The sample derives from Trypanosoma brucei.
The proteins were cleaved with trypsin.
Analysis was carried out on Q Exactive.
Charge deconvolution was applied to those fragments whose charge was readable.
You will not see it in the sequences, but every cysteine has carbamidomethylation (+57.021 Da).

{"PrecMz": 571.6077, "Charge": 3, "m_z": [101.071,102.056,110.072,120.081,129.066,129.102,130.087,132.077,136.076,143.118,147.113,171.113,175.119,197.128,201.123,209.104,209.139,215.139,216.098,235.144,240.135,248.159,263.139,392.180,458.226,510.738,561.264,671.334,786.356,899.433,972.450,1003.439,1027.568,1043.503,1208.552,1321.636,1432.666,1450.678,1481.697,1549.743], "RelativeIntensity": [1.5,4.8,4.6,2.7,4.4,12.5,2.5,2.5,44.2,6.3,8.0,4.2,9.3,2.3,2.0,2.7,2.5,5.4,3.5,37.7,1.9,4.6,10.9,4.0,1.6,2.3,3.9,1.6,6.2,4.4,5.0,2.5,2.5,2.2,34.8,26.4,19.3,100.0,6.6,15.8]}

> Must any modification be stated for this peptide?
Modifications to report: none.

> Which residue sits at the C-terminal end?
That is arginine (R).

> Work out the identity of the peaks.
y12 1450.678
immonium Y 136.076
a2 235.144
y10 1208.552
y11 1321.636
y12-H2O 1432.666
y13 1549.743
b2 263.139
y1 175.119
immonium E 102.056
b3 392.180
y9(2+) 561.264
y8-NH3 1003.439
y8(2+) 510.738
internal-IS 201.123
immonium Q 101.071

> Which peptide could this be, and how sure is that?
YVEISTSSEEERQR (very high)

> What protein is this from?
Heterogeneous nuclear ribonucleoprotein H/F, putative (28H13.290, Q586X0), residues 94 to 107.